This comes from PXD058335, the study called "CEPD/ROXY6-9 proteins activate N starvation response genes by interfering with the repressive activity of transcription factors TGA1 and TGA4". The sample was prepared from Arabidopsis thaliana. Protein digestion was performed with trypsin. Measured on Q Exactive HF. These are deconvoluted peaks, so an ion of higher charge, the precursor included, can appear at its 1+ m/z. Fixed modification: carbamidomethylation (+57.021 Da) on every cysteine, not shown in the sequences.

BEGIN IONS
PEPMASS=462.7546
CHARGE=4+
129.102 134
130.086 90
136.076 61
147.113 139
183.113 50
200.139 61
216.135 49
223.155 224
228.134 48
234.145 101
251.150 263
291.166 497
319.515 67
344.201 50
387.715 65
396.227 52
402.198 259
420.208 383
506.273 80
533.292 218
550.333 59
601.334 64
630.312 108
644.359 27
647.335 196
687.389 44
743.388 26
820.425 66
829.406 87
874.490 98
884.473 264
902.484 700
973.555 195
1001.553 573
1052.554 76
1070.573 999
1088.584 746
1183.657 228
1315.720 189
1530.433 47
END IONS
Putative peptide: HISLVHSQVSLNIEGSK
Certainty: 0.99
Modified residues: none | Mass error: -0.4 ppm | Matched intensity: 92% | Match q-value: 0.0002
Annotated peaks:
ion	m/z
y1	147.113
y2	234.145
y3	291.166
y4	420.208
y5	533.292
y6	647.335
b2	251.150
b5	550.333
b6	687.389
b6++	344.201
b7++	387.715
b8	902.484
b9	1001.553
b10	1088.584
b11++	601.334
b12	1315.720
y1-H2O	129.102
y1-NH3	130.086
y2-H2O	216.135
y4-H2O	402.198
y6-NH3	630.312
y7-NH3	743.388
b8-H2O	884.473
b10-H2O	1070.573
b11-H2O	1183.657
a2	223.155
a8	874.490
a9	973.555
internal-QV-CO	200.139
internal-QV	228.134